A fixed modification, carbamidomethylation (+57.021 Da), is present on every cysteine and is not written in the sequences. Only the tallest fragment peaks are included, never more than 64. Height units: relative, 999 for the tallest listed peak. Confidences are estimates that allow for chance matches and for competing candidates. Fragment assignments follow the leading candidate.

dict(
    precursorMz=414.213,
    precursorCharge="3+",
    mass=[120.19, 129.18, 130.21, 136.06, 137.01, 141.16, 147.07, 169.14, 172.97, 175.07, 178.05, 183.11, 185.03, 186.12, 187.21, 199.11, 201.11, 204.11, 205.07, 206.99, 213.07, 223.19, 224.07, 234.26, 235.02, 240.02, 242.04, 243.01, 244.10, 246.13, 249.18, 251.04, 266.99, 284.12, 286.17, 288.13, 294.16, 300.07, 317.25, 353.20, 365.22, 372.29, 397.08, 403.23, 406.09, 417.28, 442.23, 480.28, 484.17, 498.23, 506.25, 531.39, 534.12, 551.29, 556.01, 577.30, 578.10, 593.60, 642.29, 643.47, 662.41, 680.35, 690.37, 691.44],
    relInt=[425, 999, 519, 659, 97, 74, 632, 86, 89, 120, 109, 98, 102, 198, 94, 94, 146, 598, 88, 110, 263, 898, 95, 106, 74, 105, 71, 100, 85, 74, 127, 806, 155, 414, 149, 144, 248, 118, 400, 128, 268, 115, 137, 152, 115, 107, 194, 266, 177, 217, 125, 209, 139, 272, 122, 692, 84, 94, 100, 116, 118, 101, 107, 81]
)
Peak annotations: imm. Y = 136.06, y1 = 147.07, y2 = 204.11, b4++ = 251.04, y3 = 317.25, b3 = 372.29, b6++ = 406.09, y5 = 577.30, y5 13C = 578.10
Likeliest peptide: EKNEYM(+15.99)ILGK
Est. probability: 0.95
Competing matches: none close
Formula: C54H89N13O18S | Observed mass: 1239.617 Da | Residues the ladder does not order: E1-N3

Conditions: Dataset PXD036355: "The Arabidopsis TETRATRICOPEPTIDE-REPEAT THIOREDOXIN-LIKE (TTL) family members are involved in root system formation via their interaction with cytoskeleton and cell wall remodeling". Source species: Arabidopsis thaliana. Proteins were proteolysed with trypsin. The measurements were made on Orbitrap Fusion. Fragment tolerance: 0.5 m/z.